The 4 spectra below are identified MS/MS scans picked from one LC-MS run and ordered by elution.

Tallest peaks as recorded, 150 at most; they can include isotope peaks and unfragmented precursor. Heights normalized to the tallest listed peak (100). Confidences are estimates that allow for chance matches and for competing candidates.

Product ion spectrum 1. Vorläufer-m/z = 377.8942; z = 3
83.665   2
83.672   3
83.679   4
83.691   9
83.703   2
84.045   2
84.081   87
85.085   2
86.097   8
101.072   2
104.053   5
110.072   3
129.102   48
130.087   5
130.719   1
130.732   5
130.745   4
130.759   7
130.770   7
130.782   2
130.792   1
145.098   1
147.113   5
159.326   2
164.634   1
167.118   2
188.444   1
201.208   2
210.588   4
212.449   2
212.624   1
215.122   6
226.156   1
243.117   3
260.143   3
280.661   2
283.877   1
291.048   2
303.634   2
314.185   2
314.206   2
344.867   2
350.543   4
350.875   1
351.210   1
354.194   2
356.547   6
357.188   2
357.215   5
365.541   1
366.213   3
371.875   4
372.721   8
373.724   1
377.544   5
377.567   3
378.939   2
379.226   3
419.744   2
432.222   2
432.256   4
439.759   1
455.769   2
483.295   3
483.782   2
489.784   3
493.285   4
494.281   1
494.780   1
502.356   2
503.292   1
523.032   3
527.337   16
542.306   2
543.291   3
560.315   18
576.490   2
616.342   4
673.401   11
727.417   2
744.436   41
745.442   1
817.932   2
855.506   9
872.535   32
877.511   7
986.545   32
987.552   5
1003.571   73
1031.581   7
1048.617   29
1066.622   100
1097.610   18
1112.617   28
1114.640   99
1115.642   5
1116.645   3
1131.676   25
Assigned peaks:
- y1, 147.113
- y3, 432.256
- y4, 560.315
- y4++, 280.661
- y5, 673.401
- y6, 744.436
- y6++, 372.721
- y7, 872.535
- y8, 1003.571
- b2, 260.143
- b8++, 493.285
- y1-H2O, 129.102
- y1-NH3, 130.087
- y4-H2O, 542.306
- y4-NH3, 543.291
- y6-NH3, 727.417
- y7-NH3, 855.506
- y8-NH3, 986.545
- b2-NH3, 243.117
- imm E-H2O, 84.045
- imm K-NH3, 84.081
- imm L/I, 86.097
- imm Q, 101.072
- imm M, 104.053
- imm K-NH3 M+1, 85.085
- y6 M+1, 745.442
- y8-NH3 M+1, 987.552
ID: KMKAIQREK
Reliability: confident, 99%

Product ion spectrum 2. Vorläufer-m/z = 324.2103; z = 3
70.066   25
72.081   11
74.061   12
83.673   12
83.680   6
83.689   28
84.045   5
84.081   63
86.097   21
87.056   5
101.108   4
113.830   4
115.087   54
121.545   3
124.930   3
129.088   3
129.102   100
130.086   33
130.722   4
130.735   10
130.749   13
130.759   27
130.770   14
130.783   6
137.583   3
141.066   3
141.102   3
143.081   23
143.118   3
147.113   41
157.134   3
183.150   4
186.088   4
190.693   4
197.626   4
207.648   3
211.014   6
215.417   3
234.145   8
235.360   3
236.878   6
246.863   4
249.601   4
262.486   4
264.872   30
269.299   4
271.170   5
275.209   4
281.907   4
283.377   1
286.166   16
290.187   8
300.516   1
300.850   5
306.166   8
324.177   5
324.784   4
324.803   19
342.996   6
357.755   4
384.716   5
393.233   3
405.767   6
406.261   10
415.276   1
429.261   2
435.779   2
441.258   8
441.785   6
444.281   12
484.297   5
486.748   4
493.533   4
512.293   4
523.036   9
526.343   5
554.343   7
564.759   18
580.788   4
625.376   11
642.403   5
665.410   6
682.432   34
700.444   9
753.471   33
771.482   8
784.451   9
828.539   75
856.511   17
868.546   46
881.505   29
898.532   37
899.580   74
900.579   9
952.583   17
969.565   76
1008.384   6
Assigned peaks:
- y1, 147.113
- y1++, 74.061
- y2, 275.209
- y6++, 357.755
- y7, 828.539
- y8, 899.580
- b2, 143.081
- y1-H2O, 129.102
- y1-NH3, 130.086
- y7-NH3++, 406.261
- y8-NH3++, 441.785
- a2, 115.087
- internal NGRI, 441.258
- imm K-NH3, 84.081
- imm L/I, 86.097
- imm N, 87.056
- imm K, 101.108
- y8 M+1, 900.579
ID: AANGRILKK
Reliability: confident, 98%

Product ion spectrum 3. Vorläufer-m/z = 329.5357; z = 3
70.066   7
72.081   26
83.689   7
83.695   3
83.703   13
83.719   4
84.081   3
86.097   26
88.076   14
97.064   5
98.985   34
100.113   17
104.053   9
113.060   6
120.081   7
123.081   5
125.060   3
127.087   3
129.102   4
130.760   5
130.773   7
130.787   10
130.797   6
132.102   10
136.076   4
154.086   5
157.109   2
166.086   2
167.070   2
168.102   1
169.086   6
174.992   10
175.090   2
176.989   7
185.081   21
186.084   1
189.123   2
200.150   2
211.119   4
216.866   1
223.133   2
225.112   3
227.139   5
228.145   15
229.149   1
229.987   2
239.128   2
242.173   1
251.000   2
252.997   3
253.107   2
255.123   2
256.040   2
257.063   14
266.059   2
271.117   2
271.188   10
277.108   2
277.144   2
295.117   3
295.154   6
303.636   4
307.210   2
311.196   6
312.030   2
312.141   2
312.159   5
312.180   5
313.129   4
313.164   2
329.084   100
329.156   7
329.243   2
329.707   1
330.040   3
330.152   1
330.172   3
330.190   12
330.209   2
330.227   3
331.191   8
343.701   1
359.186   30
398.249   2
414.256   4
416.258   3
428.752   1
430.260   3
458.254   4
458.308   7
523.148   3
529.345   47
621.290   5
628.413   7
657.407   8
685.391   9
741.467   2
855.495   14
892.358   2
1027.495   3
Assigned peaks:
- y1, 132.102
- y2, 189.123
- y4, 458.308
- y5, 529.345
- y6, 628.413
- b2, 228.145
- b3, 359.186
- b4, 458.254
- b6, 685.391
- b8, 855.495
- b2-NH3, 211.119
- a2, 200.150
- a4, 430.260
- internal ARLG, 398.249
- imm V, 72.081
- imm L/I, 86.097
- imm M, 104.053
- b2 M+1, 229.149
ID: RAMVARLGL
Reliability: confident, 99%

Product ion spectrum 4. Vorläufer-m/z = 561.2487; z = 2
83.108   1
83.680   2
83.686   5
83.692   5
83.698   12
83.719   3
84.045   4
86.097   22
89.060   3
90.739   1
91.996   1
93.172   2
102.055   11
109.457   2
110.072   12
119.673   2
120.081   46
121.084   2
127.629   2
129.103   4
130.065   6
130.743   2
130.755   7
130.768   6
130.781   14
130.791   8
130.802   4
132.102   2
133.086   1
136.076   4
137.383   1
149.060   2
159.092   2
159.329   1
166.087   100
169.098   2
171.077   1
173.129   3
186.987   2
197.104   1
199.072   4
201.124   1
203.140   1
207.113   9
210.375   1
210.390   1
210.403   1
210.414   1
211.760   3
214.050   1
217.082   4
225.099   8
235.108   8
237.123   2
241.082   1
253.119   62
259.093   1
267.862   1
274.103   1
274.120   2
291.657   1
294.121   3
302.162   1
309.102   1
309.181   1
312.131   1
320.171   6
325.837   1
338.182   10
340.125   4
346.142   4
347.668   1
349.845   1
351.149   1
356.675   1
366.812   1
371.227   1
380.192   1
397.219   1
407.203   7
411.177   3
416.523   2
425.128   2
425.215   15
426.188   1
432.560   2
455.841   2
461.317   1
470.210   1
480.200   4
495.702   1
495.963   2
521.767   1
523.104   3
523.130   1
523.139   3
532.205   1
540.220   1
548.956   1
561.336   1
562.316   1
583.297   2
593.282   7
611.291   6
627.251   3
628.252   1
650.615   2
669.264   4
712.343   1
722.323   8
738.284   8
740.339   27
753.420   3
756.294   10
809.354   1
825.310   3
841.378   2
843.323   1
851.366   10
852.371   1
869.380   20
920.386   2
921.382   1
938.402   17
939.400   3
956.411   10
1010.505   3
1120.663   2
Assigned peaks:
- y1, 166.087
- y2, 253.119
- b2, 201.124
- b3, 338.182
- b4, 425.215
- b5, 611.291
- b6, 740.339
- b7, 869.380
- b8, 956.411
- y2-H2O, 235.108
- y8-H2O++, 495.702
- b3-H2O, 320.171
- b4-H2O, 407.203
- b5-H2O, 593.282
- b6-H2O, 722.323
- b7-H2O, 851.366
- b7-H2O++, 426.188
- b8-H2O, 938.402
- a2, 173.129
- a4, 397.219
- a5, 583.297
- a6, 712.343
- internal SH-CO, 197.104
- internal ES-H2O, 199.072
- internal ES, 217.082
- internal SH, 225.099
- internal EE-H2O, 241.082
- internal EE, 259.093
- internal SW, 274.120
- internal SHS-H2O, 294.121
- internal SHS, 312.131
- internal HSW, 411.177
- internal SWEE, 532.205
- internal HSWE, 540.220
- imm E-H2O, 84.045
- imm L/I, 86.097
- imm E, 102.055
- imm H, 110.072
- imm F, 120.081
- imm W, 159.092
- imm F M+1, 121.084
- b7-H2O M+1, 852.371
- b8-H2O M+1, 939.400
ID: ISHSWEESF
Reliability: confident, 99%

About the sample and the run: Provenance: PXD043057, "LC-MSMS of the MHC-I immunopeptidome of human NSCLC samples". Sample: Homo sapiens. Frozen tumor tissue homogenized in CHAPS lysis buffer; MHC I complexes immunoprecipitated with W6/32 antibody beads, acid-eluted, peptides desalted on C18 stage tips; label-free nanoLC-MS/MS (C18, positive mode) on Q Exactive HF or Orbitrap Exploris 480. Recorded for this sample: material: lung tumor tissue; clinical group: non-small cell lung carcinoma; extract: MHC class I immunoprecipitation (W6/32), eluted peptides. Peptides analyzed as is, no protease digest.